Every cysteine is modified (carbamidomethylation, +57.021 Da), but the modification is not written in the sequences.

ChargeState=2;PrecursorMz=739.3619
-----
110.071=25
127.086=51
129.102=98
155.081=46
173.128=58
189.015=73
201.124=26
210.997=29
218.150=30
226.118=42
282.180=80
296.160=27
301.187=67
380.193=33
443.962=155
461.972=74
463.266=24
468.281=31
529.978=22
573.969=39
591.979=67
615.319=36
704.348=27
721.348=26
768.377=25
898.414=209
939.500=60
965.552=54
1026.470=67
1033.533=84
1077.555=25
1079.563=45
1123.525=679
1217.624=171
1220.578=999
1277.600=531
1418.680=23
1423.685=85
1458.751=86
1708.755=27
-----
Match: SLGPPQGEEDSVPR[+10.0083]
Probability correct: 0.99
Close rivals: nothing close
Modified residues: a heavy SILAC label on R14; Elemental formula: C55[13C]6H98N14[15N]4O24; Theoretical neutral mass: 1476.7084 Da; Precursor error: +0.6 ppm; Explained intensity: 65%; Bonds covered: 7 of 13; From protein: DNA-dependent protein kinase catalytic subunit (PRKDC, P78527); Taxon: Homo sapiens; Measured neutral mass: 1476.709 Da; Residues whose order the peaks leave open: S1-L2, G7-D10, S11-V12, P13-R14
Labelled peaks: 282.18 [y2]; 468.28 [y4]; 898.41 [y8]; 1026.47 [y9]; 1123.53 [y10]; 1220.58 [y11]; 1277.60 [y12]; 201.12 [b2]; 173.13 [a2]; 127.09 [int GP-CO]; 155.08 [int GP]; 226.12 [int PQ]; 380.19 [int GPPQ]

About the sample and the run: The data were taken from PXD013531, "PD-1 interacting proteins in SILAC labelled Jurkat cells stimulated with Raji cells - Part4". Derived from Homo sapiens. Sample details: strain: Jurkat T cells with heavy-labelled Raji B cells; material: PD-1-OST affinity-purified complexes from cell lysate; extract: Strep-Tactin affinity purification. Protease: trypsin. Instrument used: Orbitrap Fusion Lumos. Peaks come from MaxQuant's processed lists, in which most multiply charged fragments are given as 1+.